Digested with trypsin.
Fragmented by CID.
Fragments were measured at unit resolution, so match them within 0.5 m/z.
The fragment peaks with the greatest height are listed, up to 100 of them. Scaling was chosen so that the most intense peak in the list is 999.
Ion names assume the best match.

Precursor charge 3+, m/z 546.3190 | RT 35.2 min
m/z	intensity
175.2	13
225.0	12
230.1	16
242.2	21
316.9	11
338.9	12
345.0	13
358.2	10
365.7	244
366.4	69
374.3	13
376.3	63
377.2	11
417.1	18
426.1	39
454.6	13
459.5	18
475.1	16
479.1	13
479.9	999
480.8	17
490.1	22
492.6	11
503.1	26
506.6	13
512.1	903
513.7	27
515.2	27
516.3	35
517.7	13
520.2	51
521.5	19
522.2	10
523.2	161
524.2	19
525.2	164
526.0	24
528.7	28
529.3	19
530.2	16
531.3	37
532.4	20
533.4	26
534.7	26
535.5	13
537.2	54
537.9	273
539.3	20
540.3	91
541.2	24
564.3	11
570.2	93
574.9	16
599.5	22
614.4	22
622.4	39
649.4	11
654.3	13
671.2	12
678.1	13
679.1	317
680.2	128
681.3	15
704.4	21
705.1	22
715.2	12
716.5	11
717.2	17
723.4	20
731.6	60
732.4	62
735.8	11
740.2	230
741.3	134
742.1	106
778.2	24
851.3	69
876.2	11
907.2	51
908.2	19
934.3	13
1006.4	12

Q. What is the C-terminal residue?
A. Arginine, R.

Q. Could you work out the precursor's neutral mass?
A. 1635.935 Da, i.e. (m/z − 1.00728) × 3.

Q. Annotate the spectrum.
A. 365.7 -> y4++; 479.9 -> y6++ +VE; 679.1 -> b4; 540.3 -> p-H2O+++; 680.2 -> b4 iso1

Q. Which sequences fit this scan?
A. (tmt)-YNGDVEVVK(tmt)R
Reliability: secure, 99%

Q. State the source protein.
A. LIM domain only 7 (Lmo7, A0AAQ4VMW3), residues 934 to 943.

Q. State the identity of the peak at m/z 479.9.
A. The signal at m/z 479.9 is annotated y6++: the last 6 residues (VEVVKR), charge 2+.

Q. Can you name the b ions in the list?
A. b4.